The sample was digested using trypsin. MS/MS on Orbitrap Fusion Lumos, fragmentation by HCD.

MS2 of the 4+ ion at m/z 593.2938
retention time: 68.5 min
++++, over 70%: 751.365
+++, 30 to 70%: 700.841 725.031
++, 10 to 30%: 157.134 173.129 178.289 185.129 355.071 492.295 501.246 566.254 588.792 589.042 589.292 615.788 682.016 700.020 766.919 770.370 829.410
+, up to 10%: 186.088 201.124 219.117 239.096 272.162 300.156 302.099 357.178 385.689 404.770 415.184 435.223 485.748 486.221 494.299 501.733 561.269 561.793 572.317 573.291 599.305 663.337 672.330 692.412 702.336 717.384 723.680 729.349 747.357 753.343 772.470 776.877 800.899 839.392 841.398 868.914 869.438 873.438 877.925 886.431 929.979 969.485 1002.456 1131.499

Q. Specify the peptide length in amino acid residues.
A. 21 residues in total.

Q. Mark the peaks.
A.
573.29,y_4
702.34,y_5
839.39,y_6
1002.46,y_7
501.73,y_7²⁺
1131.50,y_8
566.25,y_8²⁺
615.79,y_9²⁺
672.33,y_10²⁺
700.84,y_11²⁺
751.37,y_12²⁺
501.25,y_12³⁺
800.90,y_13²⁺
829.41,y_14²⁺
886.43,y_15²⁺
729.35,y_19³⁺
185.13,b_2
300.16,b_3
415.18,b_4
486.22,b_5
599.31,b_6
770.37,b_8
869.44,b_9
877.93,y_15-NH3²⁺
969.49,y_17-H2O²⁺
753.34,b_8-NH3
157.13,a_2
272.16,a_3
588.79,p-H2O⁴⁺
589.04,p-NH3⁴⁺
173.13,int. VT-CO
201.12,int. VT
302.10,int. ADD
589.29,p-NH3⁴⁺ M+1

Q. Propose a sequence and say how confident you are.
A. LADDALNGVTGLVEYHEHFNR (0.99)